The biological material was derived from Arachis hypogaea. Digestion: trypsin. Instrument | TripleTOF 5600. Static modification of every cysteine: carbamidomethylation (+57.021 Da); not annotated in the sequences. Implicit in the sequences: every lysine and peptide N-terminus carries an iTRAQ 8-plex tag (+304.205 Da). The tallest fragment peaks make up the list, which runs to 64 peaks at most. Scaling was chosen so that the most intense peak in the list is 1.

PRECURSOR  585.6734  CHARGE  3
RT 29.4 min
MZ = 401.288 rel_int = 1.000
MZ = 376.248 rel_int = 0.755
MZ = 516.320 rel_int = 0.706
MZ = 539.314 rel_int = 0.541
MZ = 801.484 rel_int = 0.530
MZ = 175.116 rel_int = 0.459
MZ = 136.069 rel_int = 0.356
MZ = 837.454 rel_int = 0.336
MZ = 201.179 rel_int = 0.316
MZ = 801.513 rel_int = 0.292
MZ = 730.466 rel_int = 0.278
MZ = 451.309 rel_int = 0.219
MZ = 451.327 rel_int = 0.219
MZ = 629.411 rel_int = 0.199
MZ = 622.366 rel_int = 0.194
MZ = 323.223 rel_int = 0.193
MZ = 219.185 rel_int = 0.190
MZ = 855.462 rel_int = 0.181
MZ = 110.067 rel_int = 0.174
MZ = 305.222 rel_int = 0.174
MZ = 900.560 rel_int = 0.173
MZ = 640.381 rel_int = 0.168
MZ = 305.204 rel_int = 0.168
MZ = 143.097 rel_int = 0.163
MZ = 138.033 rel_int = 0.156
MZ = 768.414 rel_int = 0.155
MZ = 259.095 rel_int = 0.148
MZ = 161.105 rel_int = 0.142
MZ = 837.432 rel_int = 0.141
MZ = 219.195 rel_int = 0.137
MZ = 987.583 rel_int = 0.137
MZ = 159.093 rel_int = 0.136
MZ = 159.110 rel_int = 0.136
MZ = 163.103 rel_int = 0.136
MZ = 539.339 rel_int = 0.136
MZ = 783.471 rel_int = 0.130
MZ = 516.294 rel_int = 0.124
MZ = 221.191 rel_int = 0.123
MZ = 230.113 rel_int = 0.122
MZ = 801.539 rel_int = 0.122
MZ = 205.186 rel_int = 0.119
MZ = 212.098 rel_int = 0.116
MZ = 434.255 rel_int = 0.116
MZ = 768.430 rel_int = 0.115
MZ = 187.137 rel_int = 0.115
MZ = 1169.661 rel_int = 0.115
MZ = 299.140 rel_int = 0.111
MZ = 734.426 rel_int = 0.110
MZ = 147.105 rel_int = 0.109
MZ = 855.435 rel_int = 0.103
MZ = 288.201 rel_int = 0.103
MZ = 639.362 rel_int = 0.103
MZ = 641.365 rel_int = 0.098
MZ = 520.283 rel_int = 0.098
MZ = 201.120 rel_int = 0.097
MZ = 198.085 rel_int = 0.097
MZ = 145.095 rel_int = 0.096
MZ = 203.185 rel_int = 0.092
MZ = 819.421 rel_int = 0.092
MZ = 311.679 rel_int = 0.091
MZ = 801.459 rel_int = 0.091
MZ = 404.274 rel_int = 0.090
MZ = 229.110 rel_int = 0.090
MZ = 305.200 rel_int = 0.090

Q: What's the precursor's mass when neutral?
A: 1753.998 Da, from (m/z − 1.00728) × 3.

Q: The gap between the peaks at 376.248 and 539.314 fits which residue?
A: A residue mass of 163.063, that of tyrosine (Y), matches the observed gap of 163.066.

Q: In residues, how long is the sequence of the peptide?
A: The peptide is 13 residues long.

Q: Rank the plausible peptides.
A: AYTQSVATLN(+0.98)LLR
Conf.: 99%

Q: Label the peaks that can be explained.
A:
y1: 175.116
y2: 288.201
y3: 401.288
y4: 516.320
y5: 629.411
y7: 801.484
y8: 900.560
y9: 987.583
b1: 376.248
b2: 539.314
b4: 768.414
b5: 855.462
y7-H2O: 783.471
b5-H2O: 837.432
internal TQ: 230.113

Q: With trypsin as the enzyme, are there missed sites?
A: There are none.

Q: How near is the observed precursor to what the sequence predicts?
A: Compared with the calculated m/z (585.6700), the error amounts to +5.8 ppm.

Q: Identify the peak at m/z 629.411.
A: The m/z 629.411 peak is y5, meaning the last 5 residues (LNLLR), charge 1+.